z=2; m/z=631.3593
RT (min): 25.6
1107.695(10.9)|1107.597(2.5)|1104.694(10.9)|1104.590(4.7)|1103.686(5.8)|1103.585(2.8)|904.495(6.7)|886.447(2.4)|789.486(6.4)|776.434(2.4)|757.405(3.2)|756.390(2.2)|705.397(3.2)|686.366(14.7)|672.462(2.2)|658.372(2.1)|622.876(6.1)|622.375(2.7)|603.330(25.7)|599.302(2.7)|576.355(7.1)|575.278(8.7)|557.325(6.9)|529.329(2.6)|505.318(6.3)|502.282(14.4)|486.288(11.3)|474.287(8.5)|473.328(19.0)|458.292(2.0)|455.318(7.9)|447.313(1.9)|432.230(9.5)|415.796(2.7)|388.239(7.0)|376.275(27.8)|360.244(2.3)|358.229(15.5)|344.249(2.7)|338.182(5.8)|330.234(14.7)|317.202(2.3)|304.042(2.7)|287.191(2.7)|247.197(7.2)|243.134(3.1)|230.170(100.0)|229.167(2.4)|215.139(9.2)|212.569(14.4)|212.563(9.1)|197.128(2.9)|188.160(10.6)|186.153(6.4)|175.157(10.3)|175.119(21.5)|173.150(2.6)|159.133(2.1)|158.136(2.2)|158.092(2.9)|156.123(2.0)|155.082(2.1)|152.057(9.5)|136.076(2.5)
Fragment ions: 376.28 = y1 +K[+229.1629]; 505.32 = y2 +E; 576.36 = y3 +A; 705.40 = y4 +E; 776.43 = y5 +A; 904.50 = y6 +Q; 358.23 = b1 +[+229.1629]-Q; 486.29 = b2 +Q; 557.33 = b3 +A; 686.37 = b4 +E; 757.41 = b5 +A; 886.45 = b6 +E; 330.23 = a1; 458.29 = a2; 529.33 = a3; 658.37 = a4; 230.17 = intact tag
Peptide call: [+229.1629]-QQAEAEK[+229.1629] - near certain
Modified residues: a TMT 6/10/11-plex tag on the N-terminus and a TMT 6/10/11-plex tag on K7
Monoisotopic mass: 1260.7080 Da
Share of listed intensity explained: 43%
Backbone bonds with an ion: 6 of 6
Protein: ATP-dependent clpX-like chaperone, mitochondrial (Clpx, Q9JHS4)
Location: 212-218
Order not shown by the fragments: none

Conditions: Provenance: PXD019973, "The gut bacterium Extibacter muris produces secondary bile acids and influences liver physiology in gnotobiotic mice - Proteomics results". Organism of origin: Mus musculus. Conditions of this sample: material: liver. Enzymatic digestion was performed using trypsin. What were the spectra measured on? Q Exactive HF.